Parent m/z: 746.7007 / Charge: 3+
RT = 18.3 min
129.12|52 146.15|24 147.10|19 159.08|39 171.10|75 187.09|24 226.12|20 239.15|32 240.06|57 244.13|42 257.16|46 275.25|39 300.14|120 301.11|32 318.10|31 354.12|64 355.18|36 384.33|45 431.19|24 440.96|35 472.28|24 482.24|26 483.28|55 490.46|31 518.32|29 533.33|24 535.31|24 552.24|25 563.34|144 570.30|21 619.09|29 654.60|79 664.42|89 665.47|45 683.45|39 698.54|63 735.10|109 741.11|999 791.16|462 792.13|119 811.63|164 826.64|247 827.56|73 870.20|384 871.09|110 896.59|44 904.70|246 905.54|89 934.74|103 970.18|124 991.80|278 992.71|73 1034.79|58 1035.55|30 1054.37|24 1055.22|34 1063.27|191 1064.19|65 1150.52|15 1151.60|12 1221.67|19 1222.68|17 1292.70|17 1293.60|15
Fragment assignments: 239.15 b2-H2O, 240.06 b2-NH3, 257.16 b2, 354.12 b3-NH3, 384.33 y7(2+), 440.96 y8(2+), 482.24 b4-H2O, 483.28 b4-NH3, 490.46 y9(2+), 570.30 b5-NH3, 619.09 y11(2+), 654.60 y12(2+), 741.11 prec-H2O(3+), 791.16 y15(2+), 826.64 y16(2+), 870.20 y17(2+), 934.74 y18(2+), 991.80 y19(2+)
Candidate sequences:
1) QQNESAGSEAQEVIPRPAGNR - confident, 99%
PTMs: none
Precursor error: +0.8 ppm
Matched intensity: 52%
Backbone bonds with an ion: 10 of 20
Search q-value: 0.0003
Protein's organism: Mus musculus
Measured neutral mass: 2237.080 Da

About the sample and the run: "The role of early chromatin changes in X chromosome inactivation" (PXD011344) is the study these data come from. The sample originates from Mus musculus. The sample: strain: TX1072 female embryonic stem cell line or derived clone; material: embryonic stem cell nuclear extract; extract: anti-FLAG immunoprecipitation, on-bead digest. Digestion was done with trypsin. How were the spectra acquired? On Orbitrap Fusion, using HCD. Expect fragment mass errors of up to 0.5 m/z.